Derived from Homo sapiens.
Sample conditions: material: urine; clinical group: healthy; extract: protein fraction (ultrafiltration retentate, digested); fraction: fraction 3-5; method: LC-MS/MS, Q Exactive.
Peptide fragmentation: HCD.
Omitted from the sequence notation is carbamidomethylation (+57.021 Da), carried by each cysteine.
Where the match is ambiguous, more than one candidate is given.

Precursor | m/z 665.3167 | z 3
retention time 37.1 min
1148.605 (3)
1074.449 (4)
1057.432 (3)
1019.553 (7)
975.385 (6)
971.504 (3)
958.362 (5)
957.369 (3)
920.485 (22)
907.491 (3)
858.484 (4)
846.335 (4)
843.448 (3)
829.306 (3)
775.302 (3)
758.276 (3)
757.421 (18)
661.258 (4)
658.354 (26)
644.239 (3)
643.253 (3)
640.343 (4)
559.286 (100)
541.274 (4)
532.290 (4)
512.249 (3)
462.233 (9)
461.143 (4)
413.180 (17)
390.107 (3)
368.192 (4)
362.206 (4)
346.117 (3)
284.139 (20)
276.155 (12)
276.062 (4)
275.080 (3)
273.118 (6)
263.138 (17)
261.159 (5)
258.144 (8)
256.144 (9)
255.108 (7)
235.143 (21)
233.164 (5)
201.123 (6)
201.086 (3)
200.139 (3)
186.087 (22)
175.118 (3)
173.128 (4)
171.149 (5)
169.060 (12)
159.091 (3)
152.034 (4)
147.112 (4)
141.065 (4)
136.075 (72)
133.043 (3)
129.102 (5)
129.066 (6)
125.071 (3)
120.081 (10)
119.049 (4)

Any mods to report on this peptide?
None.

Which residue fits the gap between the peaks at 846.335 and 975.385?
The gap equals 129.050 and corresponds to glutamate (E), which has a residue mass of 129.043.

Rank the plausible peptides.
GQSLDCNAEVYVVPWEK
Confidence: 0.99

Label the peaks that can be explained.
y(1)-18 = 129.102, Imm-C(cam) = 133.043, Imm-Y = 136.075, y(1) = 147.112, Imm-W = 159.091, b(2)-17 = 169.060, internal-SL-28 = 173.128, b(2) = 186.087, internal-AE = 201.086, internal-SL = 201.123, internal-VY-28 = 235.143, b(3)-18 = 255.108, internal-PW-28 = 256.144, y(2)-18 = 258.144, internal-VY = 263.138, b(3) = 273.118, internal-CN = 275.080, internal-DC = 276.062, y(2) = 276.155, internal-PW = 284.139, internal-CNA = 346.117, internal-VYV = 362.206, b(4)-18 = 368.192, internal-DCN = 390.107, internal-PWE = 413.180, internal-DCNA = 461.143, y(3) = 462.233, internal-VPWE = 512.249, y(4)-18 = 541.274, y(4) = 559.286, y(5)-18 = 640.343, b(6)-18 = 643.253, b(6)-17 = 644.239, y(5) = 658.354, b(6) = 661.258, y(6) = 757.421, b(7)-17 = 758.276, b(7) = 775.302, b(8)-17 = 829.306, b(8) = 846.335, y(7) = 920.485, b(9)-18 = 957.369, b(9)-17 = 958.362, b(9) = 975.385, y(8) = 1019.553, b(10)-17 = 1057.432, b(10) = 1074.449, y(9) = 1148.605

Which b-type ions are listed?
b2, b3, b6, b7, b8, b9 and b10.